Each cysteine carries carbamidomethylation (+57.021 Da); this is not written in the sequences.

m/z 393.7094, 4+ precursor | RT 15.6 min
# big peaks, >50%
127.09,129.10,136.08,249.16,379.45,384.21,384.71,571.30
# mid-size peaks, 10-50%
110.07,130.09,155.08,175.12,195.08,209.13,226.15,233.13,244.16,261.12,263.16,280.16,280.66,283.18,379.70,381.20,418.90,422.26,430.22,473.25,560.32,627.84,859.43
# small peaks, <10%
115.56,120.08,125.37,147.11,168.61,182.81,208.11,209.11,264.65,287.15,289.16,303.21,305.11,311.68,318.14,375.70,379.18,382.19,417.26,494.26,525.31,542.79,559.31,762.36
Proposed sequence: GPYLGPKPSEENKR, probability 0.99
Chemical formula: C69H110N20O22 | Precursor mass error: -1.2 ppm | Matched intensity: 58% | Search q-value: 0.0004 | Protein match: Calponin-homology (CH) domain-containing protein (PSYICH_LOCUS6789, A0A9P0GE06) | Taxon: Psylliodes chrysocephalus | Precursor neutral mass: 1570.808 Da
Fragment assignments: 136.08 -> Y immonium | 127.09 -> a(2) | 571.30 -> y(10)++ | 379.45 -> y(13)++++ | 627.84 -> y(11)++ | 379.70 -> y(13)++++ 13C | 155.08 -> b(2) | 859.43 -> y(7) | 430.22 -> y(7)++ | 175.12 -> y(1) | 381.20 -> y(10)+++ | 473.25 -> y(12)+++ | 418.90 -> y(11)+++ | 233.13 -> PY-CO internal | 226.15 -> PK internal | 209.13 -> y(3)++ | 283.18 -> GPK internal | 261.12 -> PY internal | 303.21 -> y(2) | 417.26 -> y(3) | 494.26 -> y(8)++ | 542.79 -> y(9)++ | 318.14 -> b(3) | 287.15 -> y(7)+++ | 264.65 -> y(4)-H2O++

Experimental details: The origin of the sample is Psylliodes chrysocephalus. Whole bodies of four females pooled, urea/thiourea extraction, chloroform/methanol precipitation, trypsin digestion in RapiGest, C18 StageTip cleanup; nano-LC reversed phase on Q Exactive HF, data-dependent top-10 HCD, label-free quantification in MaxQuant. Sample conditions: material: whole body, adult females (pool of 4). Enzyme used for proteolysis: trypsin. The method of fragmentation was HCD.